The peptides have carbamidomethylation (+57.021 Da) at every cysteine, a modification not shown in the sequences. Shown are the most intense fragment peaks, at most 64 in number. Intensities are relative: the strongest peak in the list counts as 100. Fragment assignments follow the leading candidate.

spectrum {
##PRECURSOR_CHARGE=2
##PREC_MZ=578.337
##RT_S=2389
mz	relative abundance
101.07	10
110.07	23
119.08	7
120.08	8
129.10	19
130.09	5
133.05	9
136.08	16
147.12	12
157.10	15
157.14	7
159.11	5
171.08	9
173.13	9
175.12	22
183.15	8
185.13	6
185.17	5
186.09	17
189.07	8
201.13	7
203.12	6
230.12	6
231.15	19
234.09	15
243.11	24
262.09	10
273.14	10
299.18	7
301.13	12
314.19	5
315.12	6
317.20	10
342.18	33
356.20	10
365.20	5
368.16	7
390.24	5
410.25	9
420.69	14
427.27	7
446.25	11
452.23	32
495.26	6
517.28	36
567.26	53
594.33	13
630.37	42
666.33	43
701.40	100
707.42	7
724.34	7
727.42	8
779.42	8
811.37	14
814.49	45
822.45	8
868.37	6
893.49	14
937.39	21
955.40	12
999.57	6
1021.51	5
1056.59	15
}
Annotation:
y1 +R 175.12
y3 +AA 317.20
y5 +AE 517.28
y6 +L 630.37
y7 +A 701.40
y8 +I 814.49
y10 +GQ 999.57
y11 +G 1056.59
b2 +VG 157.10
b4 +GQ 342.18
b9-NH3 822.45
b10-NH3 893.49
a2 129.10
a4 314.19
int GGQ 243.11
int GQI 299.18
int GGQI 356.20
imm(Q) 101.07
Proposed sequence: VGGQIALAEAAR, 99%
Monoisotopic mass: 1154.6408 Da
From protein: Phosphoribosylformylglycinamidine synthase subunit PurL (purL, A0A1D2LE28)
Residues: 477-488
Protein's organism: Brochothrix thermosphacta
Observed mass: 1154.659 Da
Order taken from the database: G3-Q4, A8-E9
Apparently also in the isolation window: TQTEHLPISGGDFGGSK [z=3] - y1 147.12, b2 230.12, y5 495.26, y8 724.34, y9 811.37, y11 1021.51

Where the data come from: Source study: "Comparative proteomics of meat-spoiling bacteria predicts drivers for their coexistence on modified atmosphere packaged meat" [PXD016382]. Sample conditions: material: bacterial cells; medium: meat simulation medium; time: exponential growth phase. The peptides result from digestion with trypsin. Fragment spectra were generated by HCD and measured on Q Exactive HF-X.